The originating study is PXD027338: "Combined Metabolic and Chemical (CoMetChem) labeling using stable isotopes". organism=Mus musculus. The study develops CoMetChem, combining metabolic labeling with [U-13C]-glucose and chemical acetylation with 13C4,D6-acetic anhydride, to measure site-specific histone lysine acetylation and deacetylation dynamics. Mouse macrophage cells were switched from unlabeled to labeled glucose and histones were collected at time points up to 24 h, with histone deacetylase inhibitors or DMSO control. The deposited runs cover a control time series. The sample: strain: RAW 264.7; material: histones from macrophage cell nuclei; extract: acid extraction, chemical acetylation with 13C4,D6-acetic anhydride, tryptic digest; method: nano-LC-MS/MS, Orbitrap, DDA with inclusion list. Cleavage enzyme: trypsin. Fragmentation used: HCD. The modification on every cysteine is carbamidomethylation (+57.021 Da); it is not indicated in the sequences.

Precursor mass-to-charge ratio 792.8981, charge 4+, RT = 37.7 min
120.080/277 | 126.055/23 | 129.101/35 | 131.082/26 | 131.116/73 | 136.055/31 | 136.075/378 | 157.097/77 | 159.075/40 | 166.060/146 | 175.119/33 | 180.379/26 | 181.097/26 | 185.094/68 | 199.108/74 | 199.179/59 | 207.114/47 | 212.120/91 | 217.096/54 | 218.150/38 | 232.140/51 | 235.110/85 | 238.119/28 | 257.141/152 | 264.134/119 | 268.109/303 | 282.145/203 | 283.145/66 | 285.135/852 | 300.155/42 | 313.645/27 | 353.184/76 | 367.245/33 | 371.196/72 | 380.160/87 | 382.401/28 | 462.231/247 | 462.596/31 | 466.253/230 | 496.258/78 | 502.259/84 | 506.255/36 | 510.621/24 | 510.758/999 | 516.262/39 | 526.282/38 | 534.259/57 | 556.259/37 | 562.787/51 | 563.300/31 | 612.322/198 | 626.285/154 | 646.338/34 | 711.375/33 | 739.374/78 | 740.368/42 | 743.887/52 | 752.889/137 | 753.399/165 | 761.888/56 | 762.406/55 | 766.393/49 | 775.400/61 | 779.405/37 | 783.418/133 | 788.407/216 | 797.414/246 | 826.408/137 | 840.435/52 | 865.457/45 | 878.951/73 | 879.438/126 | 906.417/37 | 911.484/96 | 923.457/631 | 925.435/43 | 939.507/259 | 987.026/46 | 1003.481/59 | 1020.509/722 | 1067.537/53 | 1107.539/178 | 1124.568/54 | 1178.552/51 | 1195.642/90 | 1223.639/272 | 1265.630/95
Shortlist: {"FHPLRGPFDGVPTTAYFSASPPSLCPHGR": "confident"}
Modified residues: only the fixed ones; Intensity explained: 71%; Bond coverage: 17 of 28; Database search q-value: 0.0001; Protein: 5'-3' exonuclease PLD4 (Pld4, Q8BG07); Position in protein: 287-315; Observed mass: 3167.563 Da; Residues whose order the peaks leave open: F1-H2, P3-D9, P12-T13, F17-A19, P26-H27
Fragment annotation:
immonium F	120.080
GV-CO internal	129.101
SA-CO internal	131.082
immonium Y	136.075
GV internal	157.097
SA internal	159.075
y1	175.119
PT-H2O internal	181.097
SP internal	185.094
PT internal	199.108
AY-CO internal	207.114
y2	232.140
AY internal	235.110
a2	257.141
SPP-H2O internal	264.134
SPP internal	282.145
b2	285.135
PTT internal	300.155
y5 2+	313.645
ASPP internal	353.184
PLR internal	367.245
PTTA internal	371.196
y8 2+	462.231
y4	466.253
y9 2+	510.758
PTTAY internal	534.259
b10 2+	562.787
b11 2+	612.322
y5	626.285
b13 2+	711.375
y6	739.374
b14-H2O 2+	752.889
b14 2+	761.888
b15 2+	797.414
y7	826.408
b16 2+	878.951
y8-NH3	906.417
y8	923.457
y9-NH3	1003.481
y9	1020.509
b9	1067.537
y10	1107.539
b10	1124.568
a11	1195.642
b11	1223.639